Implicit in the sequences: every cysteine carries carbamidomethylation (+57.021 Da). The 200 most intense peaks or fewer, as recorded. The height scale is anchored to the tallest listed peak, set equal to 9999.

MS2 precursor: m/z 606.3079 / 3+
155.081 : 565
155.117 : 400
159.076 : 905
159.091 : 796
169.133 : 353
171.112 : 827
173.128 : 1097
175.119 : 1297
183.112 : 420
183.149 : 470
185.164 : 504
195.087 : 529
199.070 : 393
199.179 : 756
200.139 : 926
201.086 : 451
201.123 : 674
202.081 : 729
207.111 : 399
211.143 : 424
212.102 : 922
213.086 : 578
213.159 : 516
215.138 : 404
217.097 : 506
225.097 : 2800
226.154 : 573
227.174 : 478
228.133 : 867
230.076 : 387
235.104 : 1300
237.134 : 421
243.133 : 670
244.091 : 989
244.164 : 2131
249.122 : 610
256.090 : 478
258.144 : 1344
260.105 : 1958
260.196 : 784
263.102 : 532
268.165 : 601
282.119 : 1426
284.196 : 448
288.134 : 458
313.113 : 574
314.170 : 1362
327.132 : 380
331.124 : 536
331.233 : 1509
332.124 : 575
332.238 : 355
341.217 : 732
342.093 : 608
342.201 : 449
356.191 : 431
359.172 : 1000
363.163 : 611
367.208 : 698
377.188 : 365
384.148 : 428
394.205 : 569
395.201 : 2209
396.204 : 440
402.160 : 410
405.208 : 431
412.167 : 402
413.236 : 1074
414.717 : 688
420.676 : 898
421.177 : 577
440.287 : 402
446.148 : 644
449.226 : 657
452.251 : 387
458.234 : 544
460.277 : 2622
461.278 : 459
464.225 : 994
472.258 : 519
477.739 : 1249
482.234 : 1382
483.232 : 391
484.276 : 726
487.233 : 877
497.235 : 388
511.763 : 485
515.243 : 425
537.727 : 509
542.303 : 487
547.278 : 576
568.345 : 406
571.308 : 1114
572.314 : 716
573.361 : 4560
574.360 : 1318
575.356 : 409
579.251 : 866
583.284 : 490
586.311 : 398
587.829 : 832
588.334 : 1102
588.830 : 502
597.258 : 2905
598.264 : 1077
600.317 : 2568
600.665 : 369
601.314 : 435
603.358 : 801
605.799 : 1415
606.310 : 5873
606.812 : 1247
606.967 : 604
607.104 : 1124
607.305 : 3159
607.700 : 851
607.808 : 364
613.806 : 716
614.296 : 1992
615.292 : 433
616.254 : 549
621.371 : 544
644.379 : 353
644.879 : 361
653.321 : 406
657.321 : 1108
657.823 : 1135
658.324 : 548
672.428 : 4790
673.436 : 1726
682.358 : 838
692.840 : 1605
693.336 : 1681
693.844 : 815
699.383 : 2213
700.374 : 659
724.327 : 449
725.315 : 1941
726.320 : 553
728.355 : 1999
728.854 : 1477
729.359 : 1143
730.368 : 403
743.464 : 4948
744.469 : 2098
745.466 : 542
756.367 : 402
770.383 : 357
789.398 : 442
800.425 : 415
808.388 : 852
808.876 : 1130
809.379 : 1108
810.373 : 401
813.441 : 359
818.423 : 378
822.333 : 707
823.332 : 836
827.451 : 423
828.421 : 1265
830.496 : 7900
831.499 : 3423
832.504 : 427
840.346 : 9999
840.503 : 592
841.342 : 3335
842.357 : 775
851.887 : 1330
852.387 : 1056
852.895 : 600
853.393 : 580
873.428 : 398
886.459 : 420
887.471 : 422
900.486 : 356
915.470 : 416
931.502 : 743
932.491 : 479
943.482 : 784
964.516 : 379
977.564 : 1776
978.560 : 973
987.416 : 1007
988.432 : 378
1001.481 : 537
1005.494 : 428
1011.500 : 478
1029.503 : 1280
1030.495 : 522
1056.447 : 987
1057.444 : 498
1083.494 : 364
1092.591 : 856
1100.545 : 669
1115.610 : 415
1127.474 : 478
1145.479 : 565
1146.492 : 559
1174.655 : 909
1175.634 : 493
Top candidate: SHGLSDQDFSAVIEALK (99%)
Modifications: none; Theoretical neutral mass: 1815.9003 Da; Precursor error: +0.9 ppm; Bonds covered: 14 of 16
Ions assigned:
159.076,int(SA)
171.112,int(GL)
173.128,int(LS-CO)
183.112,int(LS-H2O)
185.164,int(VI-CO)
195.087,int(HG)
201.086,int(EA)
201.123,int(LS)
213.159,int(VI)
215.138,int(IE-CO)
225.097,b2
243.133,int(IE)
244.091,int(DQ)
258.144,int(GLS)
260.196,y2
263.102,int(DF)
282.119,b3
284.196,int(AVI)
313.113,int(SDQ-H2O)
314.170,int(IEA)
331.124,int(SDQ)
331.233,y3
332.238,y3 isotope
342.201,int(VIE)
363.163,b7 2+
367.208,a4
377.188,b4-H2O
395.201,b4
396.204,b4 isotope
412.167,b8-NH3 2+
413.236,int(AVIE)
420.676,b8 2+
421.177,b8 2+ isotope
446.148,int(SDQD)
460.277,y4
461.278,y4 isotope
464.225,b5-H2O
482.234,b5
483.232,b5 isotope
537.727,b10 2+
573.361,y5
574.360,y5 isotope
579.251,b6-H2O
597.258,b6
598.264,b6 isotope
606.310,prec 3+
672.428,y6
673.436,y6 isotope
725.315,b7
726.320,b7 isotope
743.464,y7
744.469,y7 isotope
745.466,y7 2nd isotope
822.333,b8-H2O
830.496,y8
831.499,y8 isotope
832.504,y8 2nd isotope
840.346,b8
841.342,b8 isotope
977.564,y9
978.560,y9 isotope
987.416,b9
1092.591,y10
1127.474,b11-H2O
1145.479,b11
1146.492,b11 isotope

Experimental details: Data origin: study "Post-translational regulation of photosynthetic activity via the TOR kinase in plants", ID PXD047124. The sample was taken from Nicotiana benthamiana. Recorded for this sample: material: leaf; treatment: vehicle (DMSO). Proteolysis: trypsin. Instrument: Q Exactive, HCD.